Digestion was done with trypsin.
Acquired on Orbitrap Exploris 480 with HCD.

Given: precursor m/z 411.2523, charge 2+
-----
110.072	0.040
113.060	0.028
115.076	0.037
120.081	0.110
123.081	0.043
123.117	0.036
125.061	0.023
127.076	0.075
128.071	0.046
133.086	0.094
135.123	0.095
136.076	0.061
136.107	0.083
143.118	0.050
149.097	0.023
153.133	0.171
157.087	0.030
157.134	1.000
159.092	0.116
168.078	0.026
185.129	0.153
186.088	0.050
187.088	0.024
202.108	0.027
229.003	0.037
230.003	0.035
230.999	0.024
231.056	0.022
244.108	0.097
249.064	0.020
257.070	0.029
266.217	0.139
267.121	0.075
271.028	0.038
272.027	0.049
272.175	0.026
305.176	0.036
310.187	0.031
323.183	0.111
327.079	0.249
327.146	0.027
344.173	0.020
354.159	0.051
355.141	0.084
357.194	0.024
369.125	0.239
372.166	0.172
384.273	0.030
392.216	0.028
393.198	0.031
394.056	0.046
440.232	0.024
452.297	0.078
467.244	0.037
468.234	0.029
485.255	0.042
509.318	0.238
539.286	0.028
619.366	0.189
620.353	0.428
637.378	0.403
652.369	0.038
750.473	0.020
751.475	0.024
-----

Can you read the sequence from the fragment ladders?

The precursor m/z of 411.2523 at charge 2+ translates to a neutral mass of 820.490 Da.

y series (read from the C-terminus; start 19.018, water plus a proton):
y1 153.133: +134.115 = K(+6.02)
y2 266.217: +113.084 = L/I
y3 452.297: +186.080 = W
y4 509.318: +57.021 = G
y5 637.378: +128.060 = Q
What is left from the last y ion to MH+: 184.12 = a gap, perhaps A + L/I

So far the sequence reads [184.12]QGWLK[Label:13C(6)], with masses in place of the unread parts. Each L may be isoleucine.

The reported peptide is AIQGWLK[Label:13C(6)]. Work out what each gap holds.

- AI: calculated 184.121, observed 184.12
Peptide mass: 820.490 Da (calculated).

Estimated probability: 0.99
Marked peaks: y(1) +K[Label:13C(6)] = 153.133; y(2) +L = 266.217; y(3) +W = 452.297; y(4) +G = 509.318; y(5) +Q = 637.378; b(2) +AI = 185.129; y(1)-H2O = 135.123; y(1)-NH3 = 136.107; y(5)-NH3 = 620.353; a(2) = 157.134; internal QG = 186.088; internal GW = 244.108; internal GWL = 357.194; internal QGW = 372.166; internal IQGW = 485.255; imm W = 159.092